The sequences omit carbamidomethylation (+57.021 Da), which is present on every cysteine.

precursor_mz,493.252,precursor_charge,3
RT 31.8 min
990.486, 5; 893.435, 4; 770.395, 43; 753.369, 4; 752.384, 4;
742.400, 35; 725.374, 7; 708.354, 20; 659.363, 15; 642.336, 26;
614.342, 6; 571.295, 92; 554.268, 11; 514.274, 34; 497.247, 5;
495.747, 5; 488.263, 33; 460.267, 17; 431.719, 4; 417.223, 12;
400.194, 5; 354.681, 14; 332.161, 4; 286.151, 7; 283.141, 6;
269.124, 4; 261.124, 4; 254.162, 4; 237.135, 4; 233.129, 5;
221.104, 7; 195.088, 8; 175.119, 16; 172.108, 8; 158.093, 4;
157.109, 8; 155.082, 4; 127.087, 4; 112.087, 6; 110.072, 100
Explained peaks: 110.072 is imm. H | 571.295 is y5 | 770.395 is b7 | 742.400 is a7 | 514.274 is y4 | 488.263 is b4 | 642.336 is b6 | 708.354 is y6 | 460.267 is a4 | 175.119 is y1 | 354.681 is y6^2 | 417.223 is b3 | 554.268 is y5-17 | 157.109 is y1-18 | 195.088 is int. HG | 286.151 is y5^2 | 614.342 is a6 | 112.087 is imm. R-17 | 283.141 is int. PGQ | 990.486 is y9 | 495.747 is y9^2 | 233.129 is int. PY-28 | 497.247 is y4-17 | 400.194 is b3-17 | 753.369 is b7-17 | 155.082 is int. PG | 261.124 is int. PY | 127.087 is int. PG-28 | 158.093 is y1-17 | 893.435 is y8 | 269.124 is int. GPN | 332.161 is int. PYA | 254.162 is b2 | 237.135 is b2-17 | 752.384 is b7-18
Suggested sequence: RPYAPGQHGPNQR (very strong)
Calculated monoisotopic mass: 1476.7334 Da; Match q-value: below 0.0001; Protein match: Small ribosomal subunit protein uS4 (rpsD, P66562); Organism: Staphylococcus aureus; Observed mass: 1476.734 Da; Stretches of unproven order: R1-P2, P10-Q12

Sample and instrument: Taxon: Staphylococcus aureus. Proteins were digested with trypsin. MS used: Q Exactive HF.